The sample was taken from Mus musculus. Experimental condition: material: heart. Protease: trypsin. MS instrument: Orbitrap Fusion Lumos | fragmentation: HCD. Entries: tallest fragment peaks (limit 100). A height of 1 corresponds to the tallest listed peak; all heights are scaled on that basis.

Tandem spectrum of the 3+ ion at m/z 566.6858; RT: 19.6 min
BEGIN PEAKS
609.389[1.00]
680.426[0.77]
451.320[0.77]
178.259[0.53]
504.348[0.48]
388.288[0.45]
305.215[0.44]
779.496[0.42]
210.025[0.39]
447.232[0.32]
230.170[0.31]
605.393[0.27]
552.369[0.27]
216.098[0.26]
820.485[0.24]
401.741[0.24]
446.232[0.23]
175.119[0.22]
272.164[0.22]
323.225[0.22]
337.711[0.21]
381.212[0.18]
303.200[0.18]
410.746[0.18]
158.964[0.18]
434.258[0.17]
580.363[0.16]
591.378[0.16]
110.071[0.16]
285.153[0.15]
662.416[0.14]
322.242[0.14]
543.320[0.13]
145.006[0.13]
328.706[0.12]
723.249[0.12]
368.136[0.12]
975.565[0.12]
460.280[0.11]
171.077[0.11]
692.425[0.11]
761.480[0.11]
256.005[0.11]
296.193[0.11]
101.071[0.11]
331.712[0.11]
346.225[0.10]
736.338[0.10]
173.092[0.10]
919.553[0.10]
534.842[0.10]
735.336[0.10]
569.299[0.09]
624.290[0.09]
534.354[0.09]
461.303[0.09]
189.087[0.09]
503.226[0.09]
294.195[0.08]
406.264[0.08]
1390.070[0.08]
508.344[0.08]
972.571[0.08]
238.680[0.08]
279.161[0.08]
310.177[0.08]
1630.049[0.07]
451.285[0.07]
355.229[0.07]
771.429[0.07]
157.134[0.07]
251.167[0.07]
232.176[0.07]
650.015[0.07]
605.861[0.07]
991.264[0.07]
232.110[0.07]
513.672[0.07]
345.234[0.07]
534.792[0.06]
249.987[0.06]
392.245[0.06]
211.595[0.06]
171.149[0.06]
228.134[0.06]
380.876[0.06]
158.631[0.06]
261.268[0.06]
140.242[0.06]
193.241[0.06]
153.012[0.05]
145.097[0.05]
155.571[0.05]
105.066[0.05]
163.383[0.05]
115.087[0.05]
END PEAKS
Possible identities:
  K[+304.2071]ATSQVVAGTK[+304.2071]: 0.98
Mods: a TMTpro tag on K1 and a TMTpro tag on K11 | Precursor mass error: +1.4 ppm | Explained intensity: 48% | Bonds covered: 9 of 10 | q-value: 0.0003 | Protein's organism: Mus musculus
Interpreted peaks:
| m/z | ion |
|---|---|
| 451.320 | y1 +K[+304.2071] |
| 552.369 | y2 +T |
| 609.389 | y3 +G |
| 680.426 | y4 +A |
| 779.496 | y5 +V |
| 504.348 | b2 +K[+304.2071]A |
| 605.393 | b3 +T |
| 303.200 | b3^2 |
| 692.425 | b4 +S |
| 820.485 | b5 +Q |
| 410.746 | b5^2 |
| 919.553 | b6 +V |
| 460.280 | b6^2 |
| 534.354 | y2-18 |
| 591.378 | y3-18 |
| 296.193 | y3-18^2 |
| 662.416 | y4-18 |
| 331.712 | y4-18^2 |
| 761.480 | y5-18 |
| 294.195 | b3-18^2 |
| 337.711 | b4-18^2 |
| 401.741 | b5-18^2 |
| 145.097 | internal AT-28 |
| 171.077 | internal TS-18 |
| 173.092 | internal AT |
| 189.087 | internal TS |
| 216.098 | internal SQ |
| 228.134 | internal QV |
| 101.071 | imm(Q) |
| 305.215 | whole tag |